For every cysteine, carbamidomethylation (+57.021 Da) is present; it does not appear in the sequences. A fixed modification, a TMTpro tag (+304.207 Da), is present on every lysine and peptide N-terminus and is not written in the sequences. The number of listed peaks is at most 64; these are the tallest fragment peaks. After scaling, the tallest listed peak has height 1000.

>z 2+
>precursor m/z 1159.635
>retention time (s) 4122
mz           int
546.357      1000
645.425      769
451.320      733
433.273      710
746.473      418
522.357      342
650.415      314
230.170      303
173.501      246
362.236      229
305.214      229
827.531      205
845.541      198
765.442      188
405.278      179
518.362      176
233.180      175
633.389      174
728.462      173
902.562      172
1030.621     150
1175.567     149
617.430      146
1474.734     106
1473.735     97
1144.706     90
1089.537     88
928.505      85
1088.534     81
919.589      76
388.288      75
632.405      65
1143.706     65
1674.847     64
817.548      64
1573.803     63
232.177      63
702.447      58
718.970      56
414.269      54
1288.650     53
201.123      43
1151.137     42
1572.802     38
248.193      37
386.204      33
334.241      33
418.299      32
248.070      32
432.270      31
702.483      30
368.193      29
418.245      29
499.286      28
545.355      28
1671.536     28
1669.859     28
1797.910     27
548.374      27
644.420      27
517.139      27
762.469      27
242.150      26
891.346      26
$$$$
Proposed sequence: GALVTVGQLSCYDQAK 0.99
PTMs: only the fixed ones
Formula: C89[13C]14H170N22[15N]4O31S
Monoisotopic mass: 2317.2597 Da
Cleavages seen: 15 of 15
Protein's organism: Rattus norvegicus
Precursor neutral mass: 2317.255 Da
Stretches of unproven order: none
Peak annotations: y1 = 451.32 | y2 = 522.36 | y3 = 650.42 | y4 = 765.44 | y5 = 928.51 | y6 = 1088.53 | y7 = 1175.57 | y8 = 1288.65 | y10 = 1473.74 | y11 = 1572.80 | b1 = 362.24 | b2 = 433.27 | b3 = 546.36 | b4 = 645.43 | b5 = 746.47 | b6 = 845.54 | b7 = 902.56 | b8 = 1030.62 | b9 = 1143.71 | y3-18 = 632.41 | y3-17 = 633.39 | b5-18 = 728.46 | b6-18 = 827.53 | a1 = 334.24 | a2 = 405.28 | a3 = 518.36 | a4 = 617.43 | a6 = 817.55 | VT internal = 201.12 | QL internal = 242.15 | SC internal = 248.07 | TVGQ internal = 386.20 | whole tag = 305.21 | y6 M+1 = 1089.54 | b9 M+1 = 1144.71 | y10 M+1 = 1474.73 | y11 M+1 = 1573.80

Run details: The biological source of the sample is Rattus norvegicus. Conditions of this sample: material: whole brain. The protease used was trypsin. How were the spectra acquired? On Orbitrap Fusion, using HCD.